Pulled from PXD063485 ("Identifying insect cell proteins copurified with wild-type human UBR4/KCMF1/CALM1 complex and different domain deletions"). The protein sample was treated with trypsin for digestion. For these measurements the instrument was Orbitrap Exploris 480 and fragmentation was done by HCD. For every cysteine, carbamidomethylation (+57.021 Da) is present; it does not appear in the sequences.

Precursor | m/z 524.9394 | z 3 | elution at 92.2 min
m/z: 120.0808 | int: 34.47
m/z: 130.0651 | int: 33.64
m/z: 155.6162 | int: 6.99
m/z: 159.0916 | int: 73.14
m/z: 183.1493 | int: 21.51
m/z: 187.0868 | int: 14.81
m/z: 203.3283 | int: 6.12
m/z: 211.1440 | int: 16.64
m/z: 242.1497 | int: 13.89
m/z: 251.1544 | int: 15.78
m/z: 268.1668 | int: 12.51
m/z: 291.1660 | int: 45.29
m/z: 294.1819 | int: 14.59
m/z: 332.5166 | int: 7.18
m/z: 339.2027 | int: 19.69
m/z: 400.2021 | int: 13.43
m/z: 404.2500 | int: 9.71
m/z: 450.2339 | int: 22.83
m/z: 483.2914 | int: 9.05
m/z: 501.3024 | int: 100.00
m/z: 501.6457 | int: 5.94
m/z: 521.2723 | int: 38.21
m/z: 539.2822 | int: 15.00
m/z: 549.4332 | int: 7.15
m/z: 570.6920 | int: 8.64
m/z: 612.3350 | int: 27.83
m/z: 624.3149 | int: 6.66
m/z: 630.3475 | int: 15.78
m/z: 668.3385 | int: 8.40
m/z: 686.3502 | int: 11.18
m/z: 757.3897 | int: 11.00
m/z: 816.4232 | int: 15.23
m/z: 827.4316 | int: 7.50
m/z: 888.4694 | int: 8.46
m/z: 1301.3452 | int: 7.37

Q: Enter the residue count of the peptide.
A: 14 residues.

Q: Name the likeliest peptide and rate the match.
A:
#1 EPIQAFAWEPIGSK (prob. 0.99)

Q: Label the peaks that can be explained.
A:
mz,ion
291.17,y3
404.25,y4
501.30,y5
251.15,y5^2+
630.35,y6
816.42,y7
539.28,b5
686.35,b6
757.39,b7
483.29,y5-18
242.15,y5-18^2+
612.34,y6-18
400.20,y7-17^2+
450.23,b4-18
521.27,b5-18
668.34,b6-18
183.15,internal PI-28
211.14,internal PI
268.17,internal PIG
339.20,internal PIQ
120.08,Imm-F
159.09,Imm-W

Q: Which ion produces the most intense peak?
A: m/z: 501.3024 | Ion: y5 | Description: the last 5 residues (PIGSK), charge 1+

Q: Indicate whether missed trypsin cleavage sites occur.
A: No site was missed.